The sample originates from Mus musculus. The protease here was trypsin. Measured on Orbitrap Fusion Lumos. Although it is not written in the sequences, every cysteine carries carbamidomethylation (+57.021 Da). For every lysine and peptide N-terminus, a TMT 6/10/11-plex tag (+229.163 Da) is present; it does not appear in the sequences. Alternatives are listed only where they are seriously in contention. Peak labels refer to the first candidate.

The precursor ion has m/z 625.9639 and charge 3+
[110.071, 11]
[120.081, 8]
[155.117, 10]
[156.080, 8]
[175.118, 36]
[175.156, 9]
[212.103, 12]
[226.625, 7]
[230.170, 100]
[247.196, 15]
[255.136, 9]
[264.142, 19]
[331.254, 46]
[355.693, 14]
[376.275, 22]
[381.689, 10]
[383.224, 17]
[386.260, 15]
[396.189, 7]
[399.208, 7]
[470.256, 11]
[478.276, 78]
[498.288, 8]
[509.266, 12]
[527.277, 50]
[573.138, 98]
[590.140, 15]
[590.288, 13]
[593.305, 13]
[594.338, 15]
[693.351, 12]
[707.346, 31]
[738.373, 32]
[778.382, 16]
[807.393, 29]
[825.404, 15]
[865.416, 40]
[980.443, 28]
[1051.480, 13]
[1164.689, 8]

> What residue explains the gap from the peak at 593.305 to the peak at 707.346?
The spacing of 114.041 matches asparagine (N), whose residue mass is 114.043.

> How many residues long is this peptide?
It has 16 residues.

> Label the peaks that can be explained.
175.118	y1 +R
478.276	y4 +GFV
593.305	y5 +D
707.346	y6 +N
778.382	y7 +A
865.416	y8 +S
980.443	y9 +D
1051.480	y10 +A
383.224	b1 +H(ox)
470.256	b2 +S
527.277	b3 +G
264.142	b3²⁺
738.373	b5 +PN
825.404	b6 +S
226.625	b2-H2O²⁺
509.266	b3-H2O
255.136	b3-H2O²⁺
807.393	b6-H2O
212.103	int PN
110.071	immonium H
120.081	immonium F
230.170	cleaved tag

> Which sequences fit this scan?
H(ox)SGPNSADSANDGFVR (confidence 0.90)

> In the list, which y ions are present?
y1, y4, y5, y6, y7, y8, y9 and y10.

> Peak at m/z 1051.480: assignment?
m/z 1051.480 is identified as y10, representing the last 10 residues (ADSANDGFVR), charge 1+.

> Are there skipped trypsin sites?
None present.

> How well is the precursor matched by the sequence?
Since the calculated m/z is 625.9643, the error works out to -0.6 ppm.